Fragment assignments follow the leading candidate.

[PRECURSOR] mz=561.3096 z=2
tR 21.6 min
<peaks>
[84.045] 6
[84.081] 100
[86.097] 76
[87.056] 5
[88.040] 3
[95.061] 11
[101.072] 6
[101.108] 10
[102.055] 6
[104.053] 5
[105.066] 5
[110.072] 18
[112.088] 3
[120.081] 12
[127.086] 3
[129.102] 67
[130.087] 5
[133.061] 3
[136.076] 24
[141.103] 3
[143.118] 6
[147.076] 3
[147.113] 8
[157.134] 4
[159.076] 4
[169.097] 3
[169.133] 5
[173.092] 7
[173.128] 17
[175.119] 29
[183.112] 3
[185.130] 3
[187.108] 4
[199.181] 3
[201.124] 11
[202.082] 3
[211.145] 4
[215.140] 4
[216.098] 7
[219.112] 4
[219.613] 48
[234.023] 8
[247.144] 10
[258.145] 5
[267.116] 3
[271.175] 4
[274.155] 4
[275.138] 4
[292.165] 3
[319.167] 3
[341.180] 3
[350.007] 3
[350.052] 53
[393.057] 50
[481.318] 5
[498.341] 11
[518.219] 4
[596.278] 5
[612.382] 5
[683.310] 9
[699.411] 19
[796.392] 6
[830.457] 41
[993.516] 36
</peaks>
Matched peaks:
y1 +R 175.119
y4 +PLL 498.341
y5 +N 612.382
y6 +S 699.411
y7 +M 830.457
y8 +Y 993.516
b2 +KY 292.165
y2-17 271.175
y4-17 481.318
b2-18 274.155
b2-17 275.138
a1 101.108
imm. K-17 84.081
imm. L/I 86.097
imm. N 87.056
imm. M 104.053
imm. R-17 112.088
imm. Y 136.076
First choice: KYMSNPLLR (firm)
Mods: none | Molecular formula: C50H84N14O13S | Calculated monoisotopic mass: 1120.6063 Da | Source protein: 40S ribosomal protein S24 (PF3D7_0519400, Q8I3R6) | Location: 11-19 | Species: Plasmodium falciparum | Order taken from the database: P6-L8

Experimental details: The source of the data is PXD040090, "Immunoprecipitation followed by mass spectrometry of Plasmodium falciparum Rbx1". The sample originates from Plasmodium falciparum 3D7. For digestion, trypsin was used. Fragmentation by HCD; spectra measured on Q Exactive HF.